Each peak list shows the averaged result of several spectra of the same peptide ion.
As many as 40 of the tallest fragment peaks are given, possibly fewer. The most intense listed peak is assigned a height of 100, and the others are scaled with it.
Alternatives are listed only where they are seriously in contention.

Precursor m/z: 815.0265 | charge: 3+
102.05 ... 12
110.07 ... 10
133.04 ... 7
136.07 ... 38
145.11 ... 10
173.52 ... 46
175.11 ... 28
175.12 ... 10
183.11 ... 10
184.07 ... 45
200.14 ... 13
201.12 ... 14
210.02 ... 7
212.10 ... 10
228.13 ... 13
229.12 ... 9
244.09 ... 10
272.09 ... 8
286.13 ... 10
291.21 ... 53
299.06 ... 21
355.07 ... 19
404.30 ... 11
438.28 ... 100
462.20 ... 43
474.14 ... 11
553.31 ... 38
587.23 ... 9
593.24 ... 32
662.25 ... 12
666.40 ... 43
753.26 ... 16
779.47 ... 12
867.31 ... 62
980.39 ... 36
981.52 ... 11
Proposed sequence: (itraq4)-SDDMC(cam)NLIS(ph)DSSDILDFK(itraq4)
Confidence in the match: toss-up
Other candidates: (itraq4)-SDDMC(cam)NLISDS(ph)SDILDFK(itraq4) (long shot); (itraq4)-SDDMC(cam)NLISDSS(ph)DILDFK(itraq4) (long shot)
The fragments leave the site open.
Assigned peaks (best match): 438.28 is y2 | 867.31 is b6 | 291.21 is y1 | 462.20 is b3 | 666.40 is y4 | 553.31 is y3 | 980.39 is b7 | 593.24 is b4 | 753.26 is b5 | 201.12 is internal DI-CO | 228.13 is internal NL | 200.14 is internal NL-CO | 779.47 is y5 | 145.11 is cleaved tag | 229.12 is internal DI | 133.04 is immonium C(cam)

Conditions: Sample source (organism): Plasmodium falciparum. Spectra were acquired by HCD fragmentation.